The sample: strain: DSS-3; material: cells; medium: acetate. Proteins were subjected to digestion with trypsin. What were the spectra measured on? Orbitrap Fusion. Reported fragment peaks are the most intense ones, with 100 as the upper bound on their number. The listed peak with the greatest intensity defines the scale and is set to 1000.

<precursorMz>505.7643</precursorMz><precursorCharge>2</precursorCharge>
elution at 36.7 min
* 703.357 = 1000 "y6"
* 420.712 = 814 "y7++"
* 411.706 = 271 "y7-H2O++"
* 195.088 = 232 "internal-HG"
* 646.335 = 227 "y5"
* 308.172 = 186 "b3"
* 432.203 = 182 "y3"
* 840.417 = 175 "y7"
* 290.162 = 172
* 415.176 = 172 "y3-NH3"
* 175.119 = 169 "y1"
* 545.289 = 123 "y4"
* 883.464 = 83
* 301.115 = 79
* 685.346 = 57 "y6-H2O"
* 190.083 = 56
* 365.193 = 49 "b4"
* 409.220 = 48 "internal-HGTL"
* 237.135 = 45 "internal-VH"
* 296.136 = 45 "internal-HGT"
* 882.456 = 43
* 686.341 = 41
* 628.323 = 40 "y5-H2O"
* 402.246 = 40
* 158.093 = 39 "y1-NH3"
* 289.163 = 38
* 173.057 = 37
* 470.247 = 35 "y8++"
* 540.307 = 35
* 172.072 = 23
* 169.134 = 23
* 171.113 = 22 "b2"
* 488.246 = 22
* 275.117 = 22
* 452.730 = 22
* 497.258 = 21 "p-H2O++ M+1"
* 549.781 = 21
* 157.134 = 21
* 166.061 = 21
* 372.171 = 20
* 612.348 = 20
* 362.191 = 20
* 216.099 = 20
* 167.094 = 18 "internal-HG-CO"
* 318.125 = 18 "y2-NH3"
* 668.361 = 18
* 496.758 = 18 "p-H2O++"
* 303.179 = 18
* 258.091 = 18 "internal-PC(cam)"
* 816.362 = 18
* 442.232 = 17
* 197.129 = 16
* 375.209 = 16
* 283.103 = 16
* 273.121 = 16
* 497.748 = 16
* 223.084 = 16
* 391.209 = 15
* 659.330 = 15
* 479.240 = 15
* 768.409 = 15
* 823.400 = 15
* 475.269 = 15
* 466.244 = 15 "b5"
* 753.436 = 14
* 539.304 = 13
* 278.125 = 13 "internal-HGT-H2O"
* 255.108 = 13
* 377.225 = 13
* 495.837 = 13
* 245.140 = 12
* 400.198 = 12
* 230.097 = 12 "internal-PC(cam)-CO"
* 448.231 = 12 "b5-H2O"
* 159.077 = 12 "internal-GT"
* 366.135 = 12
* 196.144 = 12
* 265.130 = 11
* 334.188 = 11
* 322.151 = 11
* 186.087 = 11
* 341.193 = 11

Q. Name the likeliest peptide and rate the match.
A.
#1 AVHGTLPC(cam)R, probability 99%

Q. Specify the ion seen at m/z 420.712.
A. Ion: y7++. m/z: 420.712. Corresponds to the last 7 residues (HGTLPCR), charge 2+.

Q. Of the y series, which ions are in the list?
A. y1, y3, y4, y5, y6, y7 and y8.